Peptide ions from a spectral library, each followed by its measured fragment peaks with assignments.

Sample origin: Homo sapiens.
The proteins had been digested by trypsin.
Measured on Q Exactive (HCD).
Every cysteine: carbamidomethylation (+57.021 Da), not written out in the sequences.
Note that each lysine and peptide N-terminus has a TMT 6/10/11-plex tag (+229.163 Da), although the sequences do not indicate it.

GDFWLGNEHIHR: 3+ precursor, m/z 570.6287
- m/z 110.072 intensiteit 65 = imm(H)
- m/z 112.087 intensiteit 11 = imm(R-NH3)
- m/z 115.087 intensiteit 7
- m/z 120.081 intensiteit 24 = imm(F)
- m/z 132.081 intensiteit 8
- m/z 140.082 intensiteit 8
- m/z 152.082 intensiteit 7
- m/z 158.092 intensiteit 12 = y1-NH3
- m/z 159.092 intensiteit 100 = imm(W)
- m/z 175.119 intensiteit 61 = y1
- m/z 187.086 intensiteit 10
- m/z 230.170 intensiteit 29 = cleaved tag
- m/z 249.098 intensiteit 7
- m/z 251.150 intensiteit 9 = internal-HI
- m/z 252.144 intensiteit 8
- m/z 255.145 intensiteit 30
- m/z 272.171 intensiteit 10
- m/z 281.663 intensiteit 6 = y4^2+
- m/z 295.151 intensiteit 9 = y2-NH3
- m/z 312.177 intensiteit 28 = y2
- m/z 345.198 intensiteit 11
- m/z 354.189 intensiteit 12
- m/z 376.275 intensiteit 8
- m/z 402.218 intensiteit 87 = b2
- m/z 425.261 intensiteit 21 = y3
- m/z 438.173 intensiteit 10 = internal-GNEH
- m/z 521.292 intensiteit 30 = a3
- m/z 549.286 intensiteit 84 = b3
- m/z 551.256 intensiteit 6
- m/z 562.321 intensiteit 19 = y4
- m/z 606.307 intensiteit 8
- m/z 707.370 intensiteit 26 = a4
- m/z 735.365 intensiteit 32 = b4
- m/z 753.377 intensiteit 9
- m/z 794.393 intensiteit 18
- m/z 862.426 intensiteit 23 = y7
- m/z 867.418 intensiteit 10
- m/z 981.456 intensiteit 8
- m/z 982.460 intensiteit 9
- m/z 983.464 intensiteit 11
Assignment confidence: confident

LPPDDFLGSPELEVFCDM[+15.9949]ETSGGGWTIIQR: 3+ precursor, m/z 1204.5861
- m/z 110.072 intensiteit 20
- m/z 120.081 intensiteit 76 = imm(F)
- m/z 133.043 intensiteit 15 = imm(C(cam))
- m/z 136.075 intensiteit 14
- m/z 138.055 intensiteit 51
- m/z 168.066 intensiteit 19
- m/z 175.119 intensiteit 90 = y1
- m/z 185.092 intensiteit 13 = internal-SP
- m/z 199.107 intensiteit 27 = internal-PE-CO
- m/z 204.087 intensiteit 27
- m/z 227.102 intensiteit 91 = internal-PE
- m/z 230.170 intensiteit 79 = cleaved tag
- m/z 243.134 intensiteit 21 = internal-EL
- m/z 276.065 intensiteit 14 = internal-CD
- m/z 286.150 intensiteit 18 = y2-NH3
- m/z 303.177 intensiteit 64 = y2
- m/z 315.258 intensiteit 26 = a1
- m/z 340.186 intensiteit 44 = internal-PEL
- m/z 343.254 intensiteit 70 = b1
- m/z 416.261 intensiteit 100 = y3
- m/z 423.133 intensiteit 13 = internal-FCD
- m/z 425.165 intensiteit 19 = internal-PPDD
- m/z 469.228 intensiteit 43 = internal-PELE
- m/z 477.238 intensiteit 17
- m/z 529.345 intensiteit 26 = y4
- m/z 542.795 intensiteit 13
- m/z 630.393 intensiteit 46 = y5
- m/z 652.385 intensiteit 16 = b4
- m/z 767.413 intensiteit 40 = b5
- m/z 816.472 intensiteit 12 = y6
- m/z 914.478 intensiteit 26 = b6
- m/z 931.516 intensiteit 12
- m/z 987.538 intensiteit 23 = y9
- m/z 1027.564 intensiteit 22 = b7
- m/z 1074.569 intensiteit 30 = y10
- m/z 1084.583 intensiteit 15 = b8
- m/z 1153.607 intensiteit 14 = b9-H2O
- m/z 1171.614 intensiteit 32 = b9
- m/z 1175.613 intensiteit 19 = y11
- m/z 2797.188 intensiteit 14
Assignment confidence: fairly confident

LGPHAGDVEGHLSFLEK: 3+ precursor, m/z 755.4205
- m/z 110.072 intensiteit 100 = imm(H)
- m/z 120.081 intensiteit 7 = imm(F)
- m/z 136.076 intensiteit 15
- m/z 138.055 intensiteit 7
- m/z 144.065 intensiteit 6
- m/z 167.093 intensiteit 13 = internal-GH-CO
- m/z 186.076 intensiteit 4
- m/z 188.159 intensiteit 4
- m/z 195.088 intensiteit 10 = internal-GH
- m/z 204.087 intensiteit 5
- m/z 223.155 intensiteit 4 = internal-HL-CO
- m/z 230.170 intensiteit 61 = cleaved tag
- m/z 248.181 intensiteit 6
- m/z 251.150 intensiteit 5 = internal-HL
- m/z 274.092 intensiteit 5
- m/z 303.700 intensiteit 5
- m/z 315.259 intensiteit 7 = a1
- m/z 317.697 intensiteit 10 = b4^2+
- m/z 343.254 intensiteit 8 = b1
- m/z 376.275 intensiteit 33 = y1
- m/z 377.209 intensiteit 4
- m/z 400.276 intensiteit 10 = b2
- m/z 439.240 intensiteit 31 = b7^2+
- m/z 474.777 intensiteit 6
- m/z 488.774 intensiteit 5 = b8^2+
- m/z 490.319 intensiteit 4
- m/z 505.318 intensiteit 16 = y2
- m/z 553.296 intensiteit 8 = b9^2+
- m/z 581.806 intensiteit 11 = b10^2+
- m/z 606.393 intensiteit 5 = a4
- m/z 618.402 intensiteit 13 = y3
- m/z 634.388 intensiteit 8 = b4
- m/z 636.338 intensiteit 18
- m/z 650.335 intensiteit 8 = b11^2+
- m/z 765.470 intensiteit 9 = y4
- m/z 852.503 intensiteit 24 = y5
- m/z 877.472 intensiteit 11 = b7
- m/z 965.587 intensiteit 8 = y6
- m/z 1105.585 intensiteit 6 = b9
- m/z 1162.605 intensiteit 10 = b10
Assignment confidence: confident

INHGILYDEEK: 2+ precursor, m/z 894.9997
- m/z 110.072 intensiteit 10 = imm(H)
- m/z 138.055 intensiteit 20
- m/z 143.081 intensiteit 4
- m/z 155.081 intensiteit 11
- m/z 168.065 intensiteit 5
- m/z 169.133 intensiteit 4
- m/z 171.076 intensiteit 10
- m/z 173.149 intensiteit 9
- m/z 175.119 intensiteit 13
- m/z 175.156 intensiteit 4
- m/z 176.160 intensiteit 6
- m/z 186.153 intensiteit 6
- m/z 188.160 intensiteit 7
- m/z 204.086 intensiteit 8
- m/z 226.119 intensiteit 5
- m/z 229.166 intensiteit 5
- m/z 230.170 intensiteit 100 = cleaved tag
- m/z 248.180 intensiteit 4
- m/z 252.109 intensiteit 4
- m/z 287.192 intensiteit 5
- m/z 309.131 intensiteit 5 = internal-NHG
- m/z 315.259 intensiteit 14 = a1
- m/z 343.254 intensiteit 17 = b1
- m/z 376.275 intensiteit 21 = y1
- m/z 392.223 intensiteit 5
- m/z 457.297 intensiteit 17 = b2
- m/z 505.318 intensiteit 8 = y2
- m/z 530.275 intensiteit 5
- m/z 565.316 intensiteit 5
- m/z 566.360 intensiteit 9 = a3
- m/z 594.358 intensiteit 8 = b3
- m/z 634.360 intensiteit 15 = y3
- m/z 651.377 intensiteit 11 = b4
- m/z 736.466 intensiteit 5 = a5
- m/z 749.388 intensiteit 7 = y4
- m/z 764.461 intensiteit 7 = b5
- m/z 811.404 intensiteit 12
- m/z 912.449 intensiteit 8 = y5
- m/z 1025.536 intensiteit 6 = y6
- m/z 1195.643 intensiteit 7 = y8
Assignment confidence: confident

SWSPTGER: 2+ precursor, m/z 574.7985
- m/z 102.055 intensiteit 7 = imm(E)
- m/z 110.072 intensiteit 7
- m/z 112.087 intensiteit 13 = imm(R-NH3)
- m/z 115.087 intensiteit 10
- m/z 116.071 intensiteit 14
- m/z 158.092 intensiteit 20 = y1-NH3
- m/z 159.092 intensiteit 7 = imm(W)
- m/z 173.149 intensiteit 9
- m/z 175.119 intensiteit 71 = y1
- m/z 176.160 intensiteit 9
- m/z 186.153 intensiteit 8
- m/z 187.071 intensiteit 8 = internal-GE
- m/z 188.160 intensiteit 15
- m/z 230.170 intensiteit 100 = cleaved tag
- m/z 289.207 intensiteit 12 = a1
- m/z 301.207 intensiteit 10
- m/z 317.202 intensiteit 25 = b1
- m/z 326.146 intensiteit 7
- m/z 344.156 intensiteit 8 = y3-NH3
- m/z 376.275 intensiteit 15
- m/z 385.171 intensiteit 7 = internal-PTGE
- m/z 461.235 intensiteit 12
- m/z 475.286 intensiteit 9 = a2
- m/z 503.281 intensiteit 17 = b2
- m/z 542.257 intensiteit 14 = y5-NH3
- m/z 546.329 intensiteit 7
- m/z 559.283 intensiteit 12 = y5
- m/z 562.317 intensiteit 8 = a3
- m/z 572.302 intensiteit 6 = b3-H2O
- m/z 590.313 intensiteit 41 = b3
- m/z 646.315 intensiteit 11 = y6
- m/z 788.413 intensiteit 8 = b5
- m/z 832.392 intensiteit 10 = y7
- m/z 919.423 intensiteit 11
- m/z 990.460 intensiteit 9
- m/z 991.461 intensiteit 23
- m/z 992.545 intensiteit 12
- m/z 993.464 intensiteit 15
- m/z 994.470 intensiteit 18
- m/z 995.560 intensiteit 7
Assignment confidence: confident

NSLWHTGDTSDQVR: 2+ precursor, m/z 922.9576
- m/z 110.072 intensiteit 29 = imm(H)
- m/z 112.087 intensiteit 8 = imm(R-NH3)
- m/z 116.071 intensiteit 8
- m/z 138.055 intensiteit 15
- m/z 158.092 intensiteit 19 = y1-NH3
- m/z 159.092 intensiteit 8 = imm(W)
- m/z 171.076 intensiteit 9
- m/z 173.150 intensiteit 9
- m/z 175.119 intensiteit 72 = y1
- m/z 176.160 intensiteit 8
- m/z 188.160 intensiteit 9
- m/z 230.170 intensiteit 76 = cleaved tag
- m/z 244.093 intensiteit 7 = internal-DQ
- m/z 274.187 intensiteit 9 = y2
- m/z 316.218 intensiteit 19 = a1
- m/z 324.146 intensiteit 9 = internal-WH
- m/z 344.213 intensiteit 49 = b1
- m/z 367.209 intensiteit 9
- m/z 384.235 intensiteit 11 = y3-H2O
- m/z 385.219 intensiteit 7 = y3-NH3
- m/z 402.246 intensiteit 93 = y3
- m/z 413.234 intensiteit 11 = b2-H2O
- m/z 431.245 intensiteit 100 = b2
- m/z 516.334 intensiteit 37 = a3
- m/z 526.319 intensiteit 13 = b3-H2O
- m/z 544.329 intensiteit 90 = b3
- m/z 702.413 intensiteit 25 = a4
- m/z 705.352 intensiteit 62 = y6
- m/z 713.333 intensiteit 7 = b11-H2O^2+
- m/z 722.338 intensiteit 10 = b11^2+
- m/z 730.408 intensiteit 44 = b4
- m/z 839.470 intensiteit 8 = a5
- m/z 867.467 intensiteit 16 = b5
- m/z 877.400 intensiteit 17 = y8
- m/z 914.450 intensiteit 9 = precursor-NH3^2+
- m/z 978.448 intensiteit 21 = y9
- m/z 1115.507 intensiteit 27 = y10
- m/z 1140.562 intensiteit 9 = b8
- m/z 1301.584 intensiteit 13 = y11
- m/z 1687.783 intensiteit 9
Assignment confidence: confident